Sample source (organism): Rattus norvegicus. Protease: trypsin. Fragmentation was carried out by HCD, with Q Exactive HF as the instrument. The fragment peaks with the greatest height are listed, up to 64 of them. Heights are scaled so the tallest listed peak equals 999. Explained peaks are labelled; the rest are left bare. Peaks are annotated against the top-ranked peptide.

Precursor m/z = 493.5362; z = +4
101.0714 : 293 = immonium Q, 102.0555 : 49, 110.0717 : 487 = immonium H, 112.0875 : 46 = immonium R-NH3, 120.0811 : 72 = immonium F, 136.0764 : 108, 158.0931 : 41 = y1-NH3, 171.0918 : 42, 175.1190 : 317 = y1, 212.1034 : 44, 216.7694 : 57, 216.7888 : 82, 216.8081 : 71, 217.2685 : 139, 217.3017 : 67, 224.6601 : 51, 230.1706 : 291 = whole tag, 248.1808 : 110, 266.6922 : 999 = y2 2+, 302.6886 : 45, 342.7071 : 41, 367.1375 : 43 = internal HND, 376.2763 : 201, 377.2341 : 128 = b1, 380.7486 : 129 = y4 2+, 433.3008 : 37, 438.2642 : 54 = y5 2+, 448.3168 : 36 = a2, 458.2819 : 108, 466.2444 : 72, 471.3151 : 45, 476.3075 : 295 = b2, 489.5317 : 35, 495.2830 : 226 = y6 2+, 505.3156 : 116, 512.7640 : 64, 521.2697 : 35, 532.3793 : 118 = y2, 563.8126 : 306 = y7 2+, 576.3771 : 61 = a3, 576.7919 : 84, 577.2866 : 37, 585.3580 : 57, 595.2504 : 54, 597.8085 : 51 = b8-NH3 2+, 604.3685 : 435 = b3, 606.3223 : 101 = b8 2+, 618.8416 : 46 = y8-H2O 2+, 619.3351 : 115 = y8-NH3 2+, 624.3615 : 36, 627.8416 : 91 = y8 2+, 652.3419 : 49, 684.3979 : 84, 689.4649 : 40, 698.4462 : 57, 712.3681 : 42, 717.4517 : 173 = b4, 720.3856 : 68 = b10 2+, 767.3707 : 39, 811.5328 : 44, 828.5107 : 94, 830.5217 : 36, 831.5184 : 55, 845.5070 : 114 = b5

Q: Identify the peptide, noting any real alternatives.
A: [+229.1629]-FVQLQHNDIDK[+229.1629]R
Estimated confidence: near certain, 99%
Could also be: -

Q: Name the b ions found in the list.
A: b1, b2, b3, b4, b5, b8 and b10.